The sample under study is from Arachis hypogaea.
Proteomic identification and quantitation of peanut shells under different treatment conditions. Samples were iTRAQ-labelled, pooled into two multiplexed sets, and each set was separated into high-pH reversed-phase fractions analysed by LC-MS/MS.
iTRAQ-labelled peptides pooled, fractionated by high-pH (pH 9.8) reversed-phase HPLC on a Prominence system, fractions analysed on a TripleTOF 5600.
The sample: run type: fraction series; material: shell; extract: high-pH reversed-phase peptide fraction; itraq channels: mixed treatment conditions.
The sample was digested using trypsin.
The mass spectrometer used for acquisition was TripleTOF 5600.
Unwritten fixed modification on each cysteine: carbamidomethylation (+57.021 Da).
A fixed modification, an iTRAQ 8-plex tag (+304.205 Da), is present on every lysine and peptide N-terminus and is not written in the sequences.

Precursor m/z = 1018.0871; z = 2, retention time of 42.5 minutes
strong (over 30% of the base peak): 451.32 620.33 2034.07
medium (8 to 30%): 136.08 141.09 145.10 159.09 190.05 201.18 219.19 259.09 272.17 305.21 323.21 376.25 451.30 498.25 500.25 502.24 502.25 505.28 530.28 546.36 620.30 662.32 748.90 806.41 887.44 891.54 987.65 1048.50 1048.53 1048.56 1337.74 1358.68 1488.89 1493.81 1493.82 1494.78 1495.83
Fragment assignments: 159.09 (immonium W); 376.25 (b(1)); 451.32 (y(1)); 620.33 (b(3)); 806.41 (b(4)); 987.65 (y(6)); 1048.53 (b(6)); 1358.68 (b(9))
Best candidate: AEDWLEPNVLLK [99%]
Theoretical neutral mass: 2034.1611 Da | Error: -0.7 ppm | Bond coverage: 6 of 11 | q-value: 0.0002 | Residues the ladder does not order: E2-D3, L5-E6, P7-V9